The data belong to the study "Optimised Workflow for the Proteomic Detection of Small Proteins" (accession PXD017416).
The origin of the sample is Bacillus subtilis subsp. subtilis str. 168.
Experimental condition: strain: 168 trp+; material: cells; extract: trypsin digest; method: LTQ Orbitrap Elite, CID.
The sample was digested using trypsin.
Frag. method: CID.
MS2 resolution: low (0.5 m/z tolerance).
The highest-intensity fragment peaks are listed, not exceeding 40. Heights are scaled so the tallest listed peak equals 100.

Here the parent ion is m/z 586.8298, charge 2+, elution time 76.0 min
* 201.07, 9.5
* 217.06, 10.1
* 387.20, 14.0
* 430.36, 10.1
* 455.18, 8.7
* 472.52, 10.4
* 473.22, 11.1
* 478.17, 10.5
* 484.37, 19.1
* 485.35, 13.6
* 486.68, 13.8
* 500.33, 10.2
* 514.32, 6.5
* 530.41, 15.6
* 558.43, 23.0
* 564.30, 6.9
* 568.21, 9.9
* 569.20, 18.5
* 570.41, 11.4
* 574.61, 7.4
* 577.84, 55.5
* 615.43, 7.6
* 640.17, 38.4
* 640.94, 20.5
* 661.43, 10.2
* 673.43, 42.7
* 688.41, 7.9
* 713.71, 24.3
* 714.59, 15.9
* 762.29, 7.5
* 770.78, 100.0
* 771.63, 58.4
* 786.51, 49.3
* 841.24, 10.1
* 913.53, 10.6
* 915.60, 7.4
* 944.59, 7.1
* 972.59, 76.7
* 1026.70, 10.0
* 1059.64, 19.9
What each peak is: [(430.36, "y4"), (558.43, "y5 +Q"), (673.43, "y6 +D"), (786.51, "y7 +L"), (915.60, "y8 +E"), (972.59, "y9 +G"), (1059.64, "y10 +S"), (530.41, "y10^2"), (201.07, "b2 +LS"), (387.20, "b4 +GE"), (500.33, "b5 +L"), (615.43, "b6 +D"), (913.53, "b9 +QGL"), (1026.70, "b10 +L"), (577.84, "parent-H2O^2")]
Likeliest peptide: LSGELDQGLLK [0.99]
PTMs: none; Monoisotopic mass: 1171.6449 Da; Protein: Dimodular nonribosomal peptide synthase (dhbF, P45745); Position in protein: 1081-1091; Species: Bacillus subtilis; Neutral mass: 1171.645 Da; Order not shown by the fragments: G8-L9